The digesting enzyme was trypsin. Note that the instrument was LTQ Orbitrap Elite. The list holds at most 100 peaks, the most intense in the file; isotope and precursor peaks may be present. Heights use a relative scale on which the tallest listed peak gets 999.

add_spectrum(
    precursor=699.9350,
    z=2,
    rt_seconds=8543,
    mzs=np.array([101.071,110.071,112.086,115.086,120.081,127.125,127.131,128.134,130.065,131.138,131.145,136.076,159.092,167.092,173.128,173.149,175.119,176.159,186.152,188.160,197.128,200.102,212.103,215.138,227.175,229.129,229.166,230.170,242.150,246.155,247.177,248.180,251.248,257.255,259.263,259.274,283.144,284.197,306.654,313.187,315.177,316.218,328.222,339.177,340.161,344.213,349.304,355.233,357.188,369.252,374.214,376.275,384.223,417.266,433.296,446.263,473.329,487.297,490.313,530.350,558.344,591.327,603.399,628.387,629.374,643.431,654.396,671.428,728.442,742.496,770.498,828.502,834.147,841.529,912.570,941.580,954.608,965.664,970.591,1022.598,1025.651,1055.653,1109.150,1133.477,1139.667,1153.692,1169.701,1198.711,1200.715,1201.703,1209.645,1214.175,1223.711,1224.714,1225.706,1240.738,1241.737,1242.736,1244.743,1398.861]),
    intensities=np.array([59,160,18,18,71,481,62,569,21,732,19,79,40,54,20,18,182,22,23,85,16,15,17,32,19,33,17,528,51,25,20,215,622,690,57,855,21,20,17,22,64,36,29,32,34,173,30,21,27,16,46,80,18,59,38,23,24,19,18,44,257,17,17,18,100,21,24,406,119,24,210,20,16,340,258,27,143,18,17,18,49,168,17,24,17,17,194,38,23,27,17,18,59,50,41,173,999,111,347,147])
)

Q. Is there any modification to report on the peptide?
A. Yes, specifically a TMT 6/10/11-plex tag on the N-terminus.

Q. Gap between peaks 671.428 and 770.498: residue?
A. The spacing of 99.070 matches valine (V), whose residue mass is 99.068.

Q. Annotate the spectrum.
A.
  131.138 reporter ion
  128.134 reporter ion
  230.170 tag ion
  127.125 reporter ion
  671.428 b4
  841.529 b6
  912.570 b7
  558.344 b3
  770.498 b5
  175.119 y1
  344.213 b1
  1055.653 y10
  1398.861 prec
  954.608 y9
  728.442 y7
  629.374 y6
  127.131 reporter ion
  101.071 Q immonium
  417.266 a2
  242.150 VAA internal
  1025.651 b8
  374.214 y3
  530.350 a3
  316.218 a1
  229.129 y2-NH3
  328.222 TLL internal
  357.188 y3-NH3
  246.155 y2
  742.496 a5
  654.396 b4-NH3
  313.187 ALQ internal
  355.233 LVAA internal
  643.431 a4
  284.197 LVA internal
  131.145 reporter ion
  487.297 y4
  112.086 R-NH3 immonium
  384.223 AALQ internal

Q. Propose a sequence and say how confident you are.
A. [TMT6plex]-NTLLVAALQAR (near certain)

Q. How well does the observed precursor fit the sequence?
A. By calculation the m/z is 699.9351, which means an error of -0.2 ppm.

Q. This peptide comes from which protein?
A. Dolichyl-diphosphooligosaccharide--protein glycosyltransferase 48 kDa subunit (MGAL_10B064846, A0A8B6EYM9), residues 220 to 230; the same sequence is also encoded elsewhere (other genes: 1).

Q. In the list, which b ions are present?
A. b1, b3, b4, b5, b6, b7 and b8.

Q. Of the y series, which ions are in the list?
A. y1, y2, y3, y4, y6, y7, y9 and y10.